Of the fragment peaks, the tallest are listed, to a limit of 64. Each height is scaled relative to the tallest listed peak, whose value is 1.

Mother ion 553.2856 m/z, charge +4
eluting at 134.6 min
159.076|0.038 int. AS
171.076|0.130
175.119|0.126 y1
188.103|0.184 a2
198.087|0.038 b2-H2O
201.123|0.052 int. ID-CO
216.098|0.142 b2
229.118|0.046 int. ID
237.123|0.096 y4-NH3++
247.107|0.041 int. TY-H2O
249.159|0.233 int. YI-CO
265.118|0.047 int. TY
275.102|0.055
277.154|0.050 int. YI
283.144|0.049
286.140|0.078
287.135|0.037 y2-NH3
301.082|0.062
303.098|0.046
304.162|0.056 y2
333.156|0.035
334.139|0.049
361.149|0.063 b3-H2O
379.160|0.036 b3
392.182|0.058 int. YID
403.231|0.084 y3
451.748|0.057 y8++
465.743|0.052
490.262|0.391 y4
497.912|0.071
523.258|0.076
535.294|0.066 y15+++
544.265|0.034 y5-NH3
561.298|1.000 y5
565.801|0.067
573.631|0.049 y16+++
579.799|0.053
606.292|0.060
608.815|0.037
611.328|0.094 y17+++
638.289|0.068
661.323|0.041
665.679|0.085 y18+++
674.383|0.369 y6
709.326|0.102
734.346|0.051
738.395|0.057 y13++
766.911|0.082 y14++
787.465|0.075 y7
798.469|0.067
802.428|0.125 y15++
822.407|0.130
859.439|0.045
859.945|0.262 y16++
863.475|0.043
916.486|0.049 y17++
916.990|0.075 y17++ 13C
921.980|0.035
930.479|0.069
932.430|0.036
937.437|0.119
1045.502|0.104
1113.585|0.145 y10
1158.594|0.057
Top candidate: NTYIDAGPHKPNDLIASVER (prob. 99%)
PTMs: none | Precursor error: +0.2 ppm | Share of listed intensity explained: 70% | Bond coverage: 15 of 19 | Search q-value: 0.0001

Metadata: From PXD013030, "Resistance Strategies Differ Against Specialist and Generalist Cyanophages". The sample was digested using trypsin. MS2 spectra: HCD, acquired on Q Exactive.